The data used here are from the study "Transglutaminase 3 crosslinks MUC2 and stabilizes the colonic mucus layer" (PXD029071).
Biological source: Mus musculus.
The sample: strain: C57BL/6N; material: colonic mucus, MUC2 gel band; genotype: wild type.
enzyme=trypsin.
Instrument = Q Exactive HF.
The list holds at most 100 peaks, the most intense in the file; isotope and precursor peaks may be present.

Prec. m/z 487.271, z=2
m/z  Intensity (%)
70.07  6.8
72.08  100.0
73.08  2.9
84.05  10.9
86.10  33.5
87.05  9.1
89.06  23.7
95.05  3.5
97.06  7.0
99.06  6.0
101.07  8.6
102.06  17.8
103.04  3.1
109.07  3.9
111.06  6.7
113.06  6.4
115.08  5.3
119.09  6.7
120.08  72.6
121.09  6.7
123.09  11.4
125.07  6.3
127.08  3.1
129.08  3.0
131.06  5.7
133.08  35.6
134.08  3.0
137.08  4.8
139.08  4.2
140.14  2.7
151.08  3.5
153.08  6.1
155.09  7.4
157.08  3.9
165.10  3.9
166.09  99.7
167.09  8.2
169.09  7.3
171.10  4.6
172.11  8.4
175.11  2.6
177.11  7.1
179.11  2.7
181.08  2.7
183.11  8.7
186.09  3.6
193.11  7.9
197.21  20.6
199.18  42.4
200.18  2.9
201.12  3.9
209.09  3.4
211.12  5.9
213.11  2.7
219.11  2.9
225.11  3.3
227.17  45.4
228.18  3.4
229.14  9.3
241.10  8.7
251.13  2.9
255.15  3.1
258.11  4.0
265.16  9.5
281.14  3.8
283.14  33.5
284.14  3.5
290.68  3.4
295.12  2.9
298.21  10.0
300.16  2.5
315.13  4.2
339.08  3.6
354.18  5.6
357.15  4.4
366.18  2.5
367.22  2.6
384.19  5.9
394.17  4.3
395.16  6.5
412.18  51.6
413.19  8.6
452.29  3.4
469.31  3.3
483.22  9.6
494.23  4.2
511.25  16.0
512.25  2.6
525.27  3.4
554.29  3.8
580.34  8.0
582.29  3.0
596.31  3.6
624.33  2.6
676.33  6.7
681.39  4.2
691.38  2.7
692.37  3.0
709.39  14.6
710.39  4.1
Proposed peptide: LLAPGQEVF
ID confidence: 0.98
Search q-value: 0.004
From protein: Mucin-2 (Fcgbp, E9Q9C6)
Residues: 391-399
Taxon: Mus musculus
Precursor neutral mass: 972.527 Da
Ions assigned: y1 = 166.09; y2 = 265.16; y6 = 676.33; b2 = 227.17; b3 = 298.21; b5 = 452.29; b6 = 580.34; b7 = 709.39; b7-H2O = 691.38; a7 = 681.39; internal-GQ = 186.09; internal-QE = 258.11; internal-PGQ = 283.14; internal-GQE = 315.13; internal-APGQ = 354.18; internal-PGQE = 412.18; internal-PGQEV = 511.25; imm(P) = 70.07; imm(V) = 72.08; imm(L/I) = 86.10; imm(E) = 102.06; imm(F) = 120.08; imm(V) isotope = 73.08; b2 isotope = 228.18; internal-PGQ isotope = 284.14; internal-PGQE isotope = 413.19; internal-PGQEV isotope = 512.25; b7 isotope = 710.39